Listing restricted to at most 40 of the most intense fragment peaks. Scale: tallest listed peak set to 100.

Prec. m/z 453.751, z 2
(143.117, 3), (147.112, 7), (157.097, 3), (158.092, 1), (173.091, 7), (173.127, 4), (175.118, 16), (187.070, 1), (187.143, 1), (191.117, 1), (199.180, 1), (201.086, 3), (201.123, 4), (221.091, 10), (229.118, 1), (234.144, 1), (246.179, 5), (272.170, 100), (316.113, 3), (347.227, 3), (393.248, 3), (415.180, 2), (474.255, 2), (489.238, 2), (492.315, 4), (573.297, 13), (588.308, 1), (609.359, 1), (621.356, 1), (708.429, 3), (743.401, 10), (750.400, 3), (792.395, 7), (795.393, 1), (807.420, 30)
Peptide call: VGEEVFVK
How sure: 99%
Runners-up: nothing close
Modified residues: none
Calculated monoisotopic mass: 905.4858 Da
Intensity explained: 23%
Backbone bonds with an ion: 7 of 7
Observed mass: 905.487 Da
Stretches of unproven order: none
Fragment assignments: 147.11 = y1 +K; 246.18 = y2 +V; 393.25 = y3 +F; 492.32 = y4 +V; 621.36 = y5 +E; 750.40 = y6 +E; 807.42 = y7 +G; 157.10 = b2 +VG; 415.18 = b4 +EE; 316.11 = int GEE

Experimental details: Cleaved with trypsin. The spectra were recorded on Q Exactive HF.